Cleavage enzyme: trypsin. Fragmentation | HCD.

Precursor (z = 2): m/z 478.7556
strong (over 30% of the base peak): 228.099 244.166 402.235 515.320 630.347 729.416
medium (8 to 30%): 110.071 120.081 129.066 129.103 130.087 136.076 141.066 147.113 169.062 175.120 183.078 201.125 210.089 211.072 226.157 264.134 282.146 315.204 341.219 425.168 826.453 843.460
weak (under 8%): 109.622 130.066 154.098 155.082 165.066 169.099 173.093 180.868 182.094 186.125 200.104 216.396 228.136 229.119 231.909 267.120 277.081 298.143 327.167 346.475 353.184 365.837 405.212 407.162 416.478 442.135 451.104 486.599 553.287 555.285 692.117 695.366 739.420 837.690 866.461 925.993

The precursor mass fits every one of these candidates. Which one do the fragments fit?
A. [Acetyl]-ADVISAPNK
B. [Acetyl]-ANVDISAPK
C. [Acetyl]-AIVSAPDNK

The answer is B, [Acetyl]-ANVDISAPK. Match counts for b and y ions: 2 for A, 10 for B and 2 for C.

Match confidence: 99%
Annotation:
y2: 244.166
y6: 630.347
b2: 228.099
y7: 729.416
y5: 515.320
y4: 402.235
y1-H2O: 129.103
y3: 315.204
b2-NH3: 211.072
y1: 147.113
b4-NH3: 425.168
y8: 843.460
y1-NH3: 130.087
b2-H2O: 210.089
y2-H2O: 226.157
internal IS: 201.125
a2: 200.104
b3: 327.167
internal AP: 169.099
internal DI: 229.119